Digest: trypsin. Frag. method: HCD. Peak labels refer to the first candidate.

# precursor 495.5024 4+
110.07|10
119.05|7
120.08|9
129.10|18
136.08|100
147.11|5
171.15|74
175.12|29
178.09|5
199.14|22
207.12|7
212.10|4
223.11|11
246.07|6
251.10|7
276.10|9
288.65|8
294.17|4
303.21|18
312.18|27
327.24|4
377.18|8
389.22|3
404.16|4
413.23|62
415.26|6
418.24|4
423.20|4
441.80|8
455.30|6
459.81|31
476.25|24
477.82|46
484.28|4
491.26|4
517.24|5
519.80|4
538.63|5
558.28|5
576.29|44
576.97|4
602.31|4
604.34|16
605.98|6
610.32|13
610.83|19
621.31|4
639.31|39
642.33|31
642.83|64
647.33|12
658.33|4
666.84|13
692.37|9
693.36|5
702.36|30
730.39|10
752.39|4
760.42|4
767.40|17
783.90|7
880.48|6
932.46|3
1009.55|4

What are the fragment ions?
110.07 is imm H | 120.08 is imm F | 136.08 is imm Y | 175.12 is y1 | 207.12 is y3 2+ | 223.11 is a2 | 251.10 is b2 | 288.65 is y4 2+ | 294.17 is y2-H2O | 312.18 is y2 | 413.23 is y3 | 423.20 is internal LHGD | 538.63 is y13 3+ | 558.28 is y4-H2O | 576.29 is y4 | 576.97 is y14 3+ | 605.98 is y15 3+ | 647.33 is y5 | 658.33 is b11-NH3 2+ | 666.84 is b11 2+ | 693.36 is b12-H2O 2+ | 702.36 is b12 2+ | 760.42 is y6 | 783.90 is b13 2+ | 932.46 is y8

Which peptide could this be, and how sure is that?
YSDFRKLHGDLAYTHR 99%

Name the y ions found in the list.
y1, y2, y3, y4, y5, y6, y8, y13, y14 and y15.

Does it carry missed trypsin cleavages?
missed=2; after R5 and K6.

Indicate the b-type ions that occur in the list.
b2, b11, b12 and b13.

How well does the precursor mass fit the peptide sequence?
m/z (calc) = 495.5025; error = -0.2 ppm.